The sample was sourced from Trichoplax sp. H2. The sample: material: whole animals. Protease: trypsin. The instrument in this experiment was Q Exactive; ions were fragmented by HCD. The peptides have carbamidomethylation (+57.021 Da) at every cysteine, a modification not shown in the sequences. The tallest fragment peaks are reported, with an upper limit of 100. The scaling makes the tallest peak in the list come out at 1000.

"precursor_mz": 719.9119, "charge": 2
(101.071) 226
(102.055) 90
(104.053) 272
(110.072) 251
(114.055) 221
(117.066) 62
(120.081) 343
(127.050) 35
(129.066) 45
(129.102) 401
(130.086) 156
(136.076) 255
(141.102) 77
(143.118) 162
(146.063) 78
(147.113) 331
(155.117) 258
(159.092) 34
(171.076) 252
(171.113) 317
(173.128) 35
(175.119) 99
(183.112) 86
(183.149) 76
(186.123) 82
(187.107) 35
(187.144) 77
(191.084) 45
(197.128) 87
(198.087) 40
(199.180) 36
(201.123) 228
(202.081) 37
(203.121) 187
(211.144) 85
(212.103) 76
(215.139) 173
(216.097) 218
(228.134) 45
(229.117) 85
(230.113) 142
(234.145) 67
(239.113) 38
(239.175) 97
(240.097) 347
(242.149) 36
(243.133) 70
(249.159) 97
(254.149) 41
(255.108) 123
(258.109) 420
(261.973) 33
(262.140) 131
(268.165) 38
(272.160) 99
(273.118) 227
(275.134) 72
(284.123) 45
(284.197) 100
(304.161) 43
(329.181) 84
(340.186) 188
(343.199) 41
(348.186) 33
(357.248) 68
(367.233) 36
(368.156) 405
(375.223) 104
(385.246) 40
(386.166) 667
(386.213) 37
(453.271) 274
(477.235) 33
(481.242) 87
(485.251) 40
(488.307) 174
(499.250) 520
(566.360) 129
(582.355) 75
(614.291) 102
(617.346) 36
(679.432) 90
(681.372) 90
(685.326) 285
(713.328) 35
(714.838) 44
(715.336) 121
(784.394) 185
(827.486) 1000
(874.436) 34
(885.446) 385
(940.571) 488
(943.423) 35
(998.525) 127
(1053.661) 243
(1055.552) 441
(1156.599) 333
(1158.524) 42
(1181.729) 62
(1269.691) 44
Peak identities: y(1) (147.113), y(2) (262.140), y(3) (375.223), y(4) (488.307), y(5) (617.346), y(7) (827.486), y(8) (940.571), y(9) (1053.661), b(1) (114.055), b(2) (171.076), b(3) (258.109), b(4) (386.166), b(5) (499.250), y(1)-H2O (129.102), y(1)-NH3 (130.086), y(10)-H2O²⁺ (582.355), b(3)-H2O (240.097), b(4)-H2O (368.156), b(5)-H2O (481.242), a(3) (230.113), int. GSQ-H2O (255.108), int. GSQ (273.118), int. SQL (329.181), int. PLE (340.186), int. LPLE (453.271), immonium Q (101.071), immonium E (102.055)
Proposed sequence: [Acetyl]-AGSQLLPLELIDK (99%)
Matched intensity: 49%; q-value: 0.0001